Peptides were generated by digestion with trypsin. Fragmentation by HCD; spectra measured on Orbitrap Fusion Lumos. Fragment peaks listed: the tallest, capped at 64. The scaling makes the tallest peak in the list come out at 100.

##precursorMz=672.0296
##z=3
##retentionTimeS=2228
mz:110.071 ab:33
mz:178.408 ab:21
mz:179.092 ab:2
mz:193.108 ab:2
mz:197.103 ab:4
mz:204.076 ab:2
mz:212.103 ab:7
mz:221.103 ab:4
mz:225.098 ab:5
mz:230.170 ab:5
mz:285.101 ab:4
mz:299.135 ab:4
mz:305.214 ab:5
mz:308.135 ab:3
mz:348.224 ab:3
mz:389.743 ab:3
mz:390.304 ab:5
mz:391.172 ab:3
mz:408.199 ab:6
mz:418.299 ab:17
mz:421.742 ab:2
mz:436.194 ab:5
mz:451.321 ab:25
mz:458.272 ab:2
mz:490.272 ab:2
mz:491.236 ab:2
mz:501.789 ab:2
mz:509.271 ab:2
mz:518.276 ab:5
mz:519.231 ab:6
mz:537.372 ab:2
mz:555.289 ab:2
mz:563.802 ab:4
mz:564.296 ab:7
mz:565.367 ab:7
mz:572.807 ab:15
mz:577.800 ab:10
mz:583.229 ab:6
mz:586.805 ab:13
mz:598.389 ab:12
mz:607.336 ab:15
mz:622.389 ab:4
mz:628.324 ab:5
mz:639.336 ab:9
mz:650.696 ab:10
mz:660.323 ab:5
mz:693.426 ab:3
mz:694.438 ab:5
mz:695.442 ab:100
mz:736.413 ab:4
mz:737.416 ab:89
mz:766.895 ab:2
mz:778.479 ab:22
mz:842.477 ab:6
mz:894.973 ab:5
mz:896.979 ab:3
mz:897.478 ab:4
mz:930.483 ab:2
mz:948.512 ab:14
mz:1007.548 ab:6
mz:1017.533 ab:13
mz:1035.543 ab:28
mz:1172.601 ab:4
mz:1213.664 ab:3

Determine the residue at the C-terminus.
It is lysine (K).

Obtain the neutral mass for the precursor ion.
By the relation M = (m/z − 1.00728) × 3, M is 2013.067 Da.

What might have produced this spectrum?
[+304.2071]-IFGDPNSHM[+15.9949]PFK[+304.2071] 0.99

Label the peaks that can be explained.
451.32,y1
598.39,y2
695.44,y3
348.22,y3++
842.48,y4
421.74,y4++
490.27,y5++
639.34,y8++
418.30,b1
565.37,b2
622.39,b3
737.42,b4
948.51,b6
1035.54,b7
1172.60,b8
586.81,b8++
660.32,b9++
778.48,y4-CH4SO
389.74,y4-CH4SO++
458.27,y5-CH4SO++
1213.66,y8-CH4SO
607.34,y8-CH4SO++
1017.53,b7-H2O
577.80,b8-H2O++
390.30,a1
537.37,a2
1007.55,a7
650.70,precursor-CH4SO+++
197.10,int SH-CO
212.10,int PN
225.10,int SH
285.10,int HM[+15.9949]
299.14,int PNS
436.19,int PNSH
583.23,int PNSHM[+15.9949]
110.07,H immonium
305.21,whole tag

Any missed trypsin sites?
Zero missed sites.